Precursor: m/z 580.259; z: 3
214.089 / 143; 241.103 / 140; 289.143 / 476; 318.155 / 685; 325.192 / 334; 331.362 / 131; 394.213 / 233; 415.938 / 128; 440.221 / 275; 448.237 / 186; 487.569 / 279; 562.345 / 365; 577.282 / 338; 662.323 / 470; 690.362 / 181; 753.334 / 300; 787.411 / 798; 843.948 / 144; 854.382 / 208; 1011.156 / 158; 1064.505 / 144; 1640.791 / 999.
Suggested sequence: T(ph)PHYGSQTPLHDGSR(+6) - firm, 98%
PTMs: phosphorylation on T1 and a heavy SILAC label on R15 | Elemental formula: C64[13C]6H106N23O27P | Theoretical neutral mass: 1737.7567 Da | Bond coverage: 7 of 14 | Protein: Transcription elongation factor SPT5 (SUPT5H, O00267) | Protein positions: 799-813 | Taxon: Homo sapiens | Precursor neutral mass: 1737.755 Da | Order taken from the database: T1-P2, Y4-T8, G13-R15
Fragment assignments: y5++ at 289.143, b3-H3PO4 at 318.155, y3 at 325.192, y7++ at 394.213, y4 at 440.221, y13+++ at 487.569, y5 at 577.282, y12++ at 662.323, y6 at 690.362, b7-H3PO4 at 753.334, y7 at 787.411, b8-H3PO4 at 854.382, b10-H3PO4 at 1064.505

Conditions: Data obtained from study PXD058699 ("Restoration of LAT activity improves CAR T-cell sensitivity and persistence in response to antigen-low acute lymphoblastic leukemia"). The sample was taken from Homo sapiens. SDS/TCEP lysis, SP3 digestion with Lys-C/trypsin, TiO2 then Fe-NTA phosphopeptide enrichment, high-pH C18 fractionation into 12 concatenated fractions; SILAC (light/medium/heavy) analysed on Q Exactive HF-X. The proteins underwent trypsin digestion. The measurements were made on Q Exactive HF-X. The peak lists were processed by MaxQuant, which moves fragments of known charge to their 1+ m/z.